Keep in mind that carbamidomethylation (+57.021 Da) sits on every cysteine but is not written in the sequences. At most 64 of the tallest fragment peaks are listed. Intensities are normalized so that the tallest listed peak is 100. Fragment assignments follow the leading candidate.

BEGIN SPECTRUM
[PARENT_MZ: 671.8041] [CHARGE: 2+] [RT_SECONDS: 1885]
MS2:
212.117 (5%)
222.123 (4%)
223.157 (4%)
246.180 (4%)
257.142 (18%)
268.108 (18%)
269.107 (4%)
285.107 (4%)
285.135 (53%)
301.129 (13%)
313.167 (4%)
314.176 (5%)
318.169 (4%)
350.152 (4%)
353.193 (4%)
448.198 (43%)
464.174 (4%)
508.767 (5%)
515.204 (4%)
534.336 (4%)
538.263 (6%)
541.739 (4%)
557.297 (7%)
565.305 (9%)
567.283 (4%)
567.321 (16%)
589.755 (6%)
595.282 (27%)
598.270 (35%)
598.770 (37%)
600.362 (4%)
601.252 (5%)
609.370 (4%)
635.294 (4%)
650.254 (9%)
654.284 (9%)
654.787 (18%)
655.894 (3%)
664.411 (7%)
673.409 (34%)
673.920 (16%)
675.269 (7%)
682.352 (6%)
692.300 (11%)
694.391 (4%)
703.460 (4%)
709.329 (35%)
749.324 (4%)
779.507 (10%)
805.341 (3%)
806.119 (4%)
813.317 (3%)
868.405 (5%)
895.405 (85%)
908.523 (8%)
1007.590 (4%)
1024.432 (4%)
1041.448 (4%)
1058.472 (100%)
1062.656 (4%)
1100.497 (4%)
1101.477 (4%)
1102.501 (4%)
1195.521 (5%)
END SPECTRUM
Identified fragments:
538.263 y4
595.282 y5
709.329 y6
895.405 y7
1058.472 y8
1195.521 y9
598.270 y9++
285.135 b2
448.198 b3
805.341 b6
692.300 y6-NH3
1041.448 y8-NH3
589.755 y9-NH3++
257.142 a2
301.129 int. HY
350.152 int. YW
601.252 int. HYWN
598.770 y9++ isotope
Proposed sequence: FHYWNGEYAR (99%)
PTMs: none; Chemical formula: C64H79N17O16; Error: +3.4 ppm; Bond coverage: 6 of 9; Observed mass: 1341.594 Da; Stretches of unproven order: E7-R10

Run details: Sample: Adineta vaga. Sample details: material: whole animal soluble protein extract. Protease used: trypsin. Instrument of acquisition: timsTOF Pro.